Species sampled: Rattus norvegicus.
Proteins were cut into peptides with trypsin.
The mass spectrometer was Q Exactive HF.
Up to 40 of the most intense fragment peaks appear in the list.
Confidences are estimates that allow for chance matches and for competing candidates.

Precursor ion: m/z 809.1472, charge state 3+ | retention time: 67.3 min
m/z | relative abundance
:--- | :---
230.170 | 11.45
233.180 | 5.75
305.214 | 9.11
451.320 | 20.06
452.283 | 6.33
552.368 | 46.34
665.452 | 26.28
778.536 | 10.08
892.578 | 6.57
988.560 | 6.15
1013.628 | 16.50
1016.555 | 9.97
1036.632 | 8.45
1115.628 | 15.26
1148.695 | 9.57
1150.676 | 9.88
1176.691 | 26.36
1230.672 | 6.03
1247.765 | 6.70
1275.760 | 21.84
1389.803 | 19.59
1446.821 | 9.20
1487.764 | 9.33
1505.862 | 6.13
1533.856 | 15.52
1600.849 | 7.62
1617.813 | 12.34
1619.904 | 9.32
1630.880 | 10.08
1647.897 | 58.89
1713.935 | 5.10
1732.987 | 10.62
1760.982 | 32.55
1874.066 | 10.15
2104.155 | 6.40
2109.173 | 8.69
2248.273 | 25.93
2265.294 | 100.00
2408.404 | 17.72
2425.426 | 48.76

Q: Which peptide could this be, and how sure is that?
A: (+304.21)-FK(+304.21)EYVNGSNLITK(+304.21) (99%)

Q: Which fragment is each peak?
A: tag ion = 305.214, y1 = 451.320, b1 = 452.283, y2 = 552.368, y3 = 665.452, y4 = 778.536, y5 = 892.578, b3 = 1013.628, y7 = 1036.632, a4 = 1148.695, y8 = 1150.676, b4 = 1176.691, a5 = 1247.765, b5 = 1275.760, b6 = 1389.803, b7 = 1446.821, a8 = 1505.862, b8 = 1533.856, a9 = 1619.904, b9-NH3 = 1630.880, b9 = 1647.897, a10 = 1732.987, b10 = 1760.982, b11 = 1874.066, precursor = 2425.426

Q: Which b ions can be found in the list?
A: b1, b3, b4, b5, b6, b7, b8, b9, b10 and b11.